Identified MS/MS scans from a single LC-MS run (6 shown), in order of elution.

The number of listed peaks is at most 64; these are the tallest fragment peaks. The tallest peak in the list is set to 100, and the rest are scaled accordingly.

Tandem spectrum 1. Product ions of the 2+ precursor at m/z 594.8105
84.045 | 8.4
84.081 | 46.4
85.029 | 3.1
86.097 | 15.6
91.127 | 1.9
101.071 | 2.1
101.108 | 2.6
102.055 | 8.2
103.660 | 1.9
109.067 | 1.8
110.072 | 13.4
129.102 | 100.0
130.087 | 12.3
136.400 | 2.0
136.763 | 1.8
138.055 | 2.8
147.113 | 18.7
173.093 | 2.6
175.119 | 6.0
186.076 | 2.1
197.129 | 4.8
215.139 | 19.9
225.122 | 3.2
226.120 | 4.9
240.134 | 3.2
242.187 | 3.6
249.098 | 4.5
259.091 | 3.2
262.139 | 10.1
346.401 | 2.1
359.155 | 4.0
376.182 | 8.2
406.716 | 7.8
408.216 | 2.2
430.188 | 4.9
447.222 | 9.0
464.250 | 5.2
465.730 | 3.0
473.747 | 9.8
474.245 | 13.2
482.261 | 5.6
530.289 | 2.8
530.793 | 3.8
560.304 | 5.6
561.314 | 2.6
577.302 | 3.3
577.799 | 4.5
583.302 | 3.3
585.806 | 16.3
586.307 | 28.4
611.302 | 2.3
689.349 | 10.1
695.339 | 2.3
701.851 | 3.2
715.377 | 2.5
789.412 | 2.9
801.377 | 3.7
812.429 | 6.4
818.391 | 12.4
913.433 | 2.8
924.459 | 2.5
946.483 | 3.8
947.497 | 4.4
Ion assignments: 147.113 = y1, 262.139 = y2, 376.182 = y3, 447.222 = y4, 560.304 = y5, 689.349 = y6, 818.391 = y7, 946.483 = y8, 473.747 = y8^2, 530.289 = y9^2, 464.250 = b8^2, 129.102 = y1-H2O, 130.087 = y1-NH3, 359.155 = y3-NH3, 430.188 = y4-NH3, 801.377 = y7-NH3, 225.122 = b2-H2O, 482.261 = b4-H2O, 611.302 = b5-H2O, 102.055 = a1, 215.139 = a2, 585.806 = precursor-H2O^2, 586.307 = precursor-NH3^2, 242.187 = int(LK), 259.091 = int(EE), 84.045 = immonium E-H2O, 84.081 = immonium K-NH3, 86.097 = immonium L/I, 101.108 = immonium K
Ranking:
- ELKEEIANDK 0.99

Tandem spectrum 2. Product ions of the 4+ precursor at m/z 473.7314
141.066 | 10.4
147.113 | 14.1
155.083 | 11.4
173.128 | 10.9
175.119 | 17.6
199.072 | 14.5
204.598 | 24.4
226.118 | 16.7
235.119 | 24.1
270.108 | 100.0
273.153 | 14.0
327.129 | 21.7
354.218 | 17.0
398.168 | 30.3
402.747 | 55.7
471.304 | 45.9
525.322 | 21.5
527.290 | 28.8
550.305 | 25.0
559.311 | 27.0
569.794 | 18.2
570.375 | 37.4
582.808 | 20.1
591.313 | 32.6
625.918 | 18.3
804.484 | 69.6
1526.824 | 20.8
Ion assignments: 175.119 = y1, 471.304 = y4, 570.375 = y5, 354.218 = y6^2, 804.484 = y7, 402.747 = y7^2, 591.313 = y10^2, 226.118 = b3, 398.168 = b5, 559.311 = y10-CH4SO^2, 155.083 = int(GP), 235.119 = int(PH), 270.108 = int(PGD), 327.129 = int(GPGD)
Ranking:
- AGPGDPSEETM(ox)PHVAKPR 0.90

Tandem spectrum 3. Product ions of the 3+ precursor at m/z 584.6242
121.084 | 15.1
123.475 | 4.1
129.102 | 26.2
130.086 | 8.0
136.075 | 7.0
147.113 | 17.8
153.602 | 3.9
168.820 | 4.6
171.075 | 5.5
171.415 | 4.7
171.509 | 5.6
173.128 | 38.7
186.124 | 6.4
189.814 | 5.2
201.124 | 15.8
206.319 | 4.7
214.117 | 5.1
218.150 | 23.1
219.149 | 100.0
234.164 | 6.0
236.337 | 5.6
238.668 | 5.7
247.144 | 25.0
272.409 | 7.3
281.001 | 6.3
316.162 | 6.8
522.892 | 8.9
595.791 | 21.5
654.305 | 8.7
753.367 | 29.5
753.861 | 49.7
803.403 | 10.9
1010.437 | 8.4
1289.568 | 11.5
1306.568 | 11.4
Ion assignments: 147.113 = y1, 218.150 = y2, 595.791 = y11^2, 753.367 = y14^2, 247.144 = b2, 129.102 = y1-H2O, 130.086 = y1-NH3, 201.124 = y2-NH3, 316.162 = b3-H2O, 219.149 = a2
Ranking:
- FVSLDTAEDRNTGQAK 0.90

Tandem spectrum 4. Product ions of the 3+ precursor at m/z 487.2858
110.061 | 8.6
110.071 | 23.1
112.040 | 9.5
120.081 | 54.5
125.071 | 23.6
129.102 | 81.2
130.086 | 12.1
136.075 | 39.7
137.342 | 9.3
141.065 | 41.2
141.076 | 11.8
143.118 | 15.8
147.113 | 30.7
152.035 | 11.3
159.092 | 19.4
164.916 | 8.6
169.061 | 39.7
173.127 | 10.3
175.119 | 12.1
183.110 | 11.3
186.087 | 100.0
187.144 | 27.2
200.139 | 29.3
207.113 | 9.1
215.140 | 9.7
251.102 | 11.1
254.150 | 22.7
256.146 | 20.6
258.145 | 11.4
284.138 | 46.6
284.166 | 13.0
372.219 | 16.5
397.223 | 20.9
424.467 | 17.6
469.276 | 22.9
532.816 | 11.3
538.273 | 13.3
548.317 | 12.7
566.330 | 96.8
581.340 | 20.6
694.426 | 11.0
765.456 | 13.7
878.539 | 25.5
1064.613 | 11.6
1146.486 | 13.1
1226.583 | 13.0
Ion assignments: 147.113 = y1, 372.219 = y3, 469.276 = y4, 566.330 = y5, 694.426 = y6, 765.456 = y7, 878.539 = y8, 1064.613 = y9, 532.816 = y9^2, 581.340 = y10^2, 186.087 = b2, 129.102 = y1-H2O, 130.086 = y1-NH3, 258.145 = y2-NH3, 169.061 = b2-NH3, 200.139 = int(AK), 256.146 = int(PW-CO), 284.138 = int(PW), 397.223 = int(LPW), 159.092 = immonium W
Ranking:
- ANLPWLAKPPPQK 0.99

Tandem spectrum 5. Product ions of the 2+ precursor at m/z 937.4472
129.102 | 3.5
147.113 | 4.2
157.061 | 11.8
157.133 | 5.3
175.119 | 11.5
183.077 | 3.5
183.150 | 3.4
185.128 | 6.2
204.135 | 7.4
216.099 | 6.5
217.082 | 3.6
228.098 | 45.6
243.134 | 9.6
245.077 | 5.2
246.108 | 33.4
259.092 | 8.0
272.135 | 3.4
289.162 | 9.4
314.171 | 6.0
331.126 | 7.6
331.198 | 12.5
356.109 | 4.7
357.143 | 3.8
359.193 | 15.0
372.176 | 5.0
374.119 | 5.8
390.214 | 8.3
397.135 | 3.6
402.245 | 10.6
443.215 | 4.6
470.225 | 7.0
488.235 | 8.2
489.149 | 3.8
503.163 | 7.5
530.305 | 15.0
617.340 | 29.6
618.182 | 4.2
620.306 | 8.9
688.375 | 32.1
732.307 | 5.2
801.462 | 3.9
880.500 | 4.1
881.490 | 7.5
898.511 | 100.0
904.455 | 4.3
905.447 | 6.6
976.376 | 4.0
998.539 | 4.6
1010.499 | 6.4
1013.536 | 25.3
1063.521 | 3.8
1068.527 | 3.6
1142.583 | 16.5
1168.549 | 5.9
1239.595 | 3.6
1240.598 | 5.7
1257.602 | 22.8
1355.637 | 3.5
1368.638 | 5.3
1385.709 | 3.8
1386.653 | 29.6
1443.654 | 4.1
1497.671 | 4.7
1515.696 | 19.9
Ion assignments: 175.119 = y1, 289.162 = y2, 402.245 = y3, 530.305 = y4, 617.340 = y5, 688.375 = y6, 801.462 = y7, 898.511 = y8, 1013.536 = y9, 1142.583 = y10, 1257.602 = y11, 1386.653 = y12, 1515.696 = y13, 246.108 = b3, 359.193 = b4, 488.235 = b5, 732.307 = b7, 976.376 = b9, 272.135 = y2-NH3, 880.500 = y8-H2O, 881.490 = y8-NH3, 1239.595 = y11-H2O, 620.306 = y11-H2O^2, 1368.638 = y12-H2O, 1497.671 = y13-H2O, 157.061 = b2-H2O, 228.098 = b3-H2O, 470.225 = b5-H2O, 331.198 = a4, 157.133 = int(AL-CO), 185.128 = int(AL), 216.099 = int(SQ), 217.082 = int(ED-CO), 243.134 = int(LE), 245.077 = int(ED), 259.092 = int(EE), 314.171 = int(ALE), 356.109 = int(EED-H2O), 372.176 = int(LEE), 374.119 = int(EED), 443.215 = int(ALEE), 489.149 = int(EDED), 503.163 = int(EEDE)
Ranking:
- SSALEEDEDPIASQLNR 0.99

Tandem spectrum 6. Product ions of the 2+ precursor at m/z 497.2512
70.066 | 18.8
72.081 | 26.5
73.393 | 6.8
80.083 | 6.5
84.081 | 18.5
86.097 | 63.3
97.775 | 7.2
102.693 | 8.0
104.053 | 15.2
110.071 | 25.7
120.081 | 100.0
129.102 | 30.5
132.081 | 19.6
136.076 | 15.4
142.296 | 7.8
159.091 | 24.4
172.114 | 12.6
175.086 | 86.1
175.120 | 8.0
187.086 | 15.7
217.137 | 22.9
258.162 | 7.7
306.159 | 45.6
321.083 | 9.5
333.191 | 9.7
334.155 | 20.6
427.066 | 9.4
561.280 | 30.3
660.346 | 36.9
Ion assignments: 333.191 = y2, 561.280 = y5, 660.346 = y6, 334.155 = b2, 129.102 = y1-H2O, 306.159 = a2, 72.081 = immonium V, 84.081 = immonium K-NH3, 120.081 = immonium F, 159.091 = immonium W
Ranking:
- FWVGGNWK 0.90

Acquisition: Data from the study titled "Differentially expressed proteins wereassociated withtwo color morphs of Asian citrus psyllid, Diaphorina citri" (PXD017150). Sample organism: Diaphorina citri. Peptides were produced with trypsin as the protease. Data acquired on Q Exactive.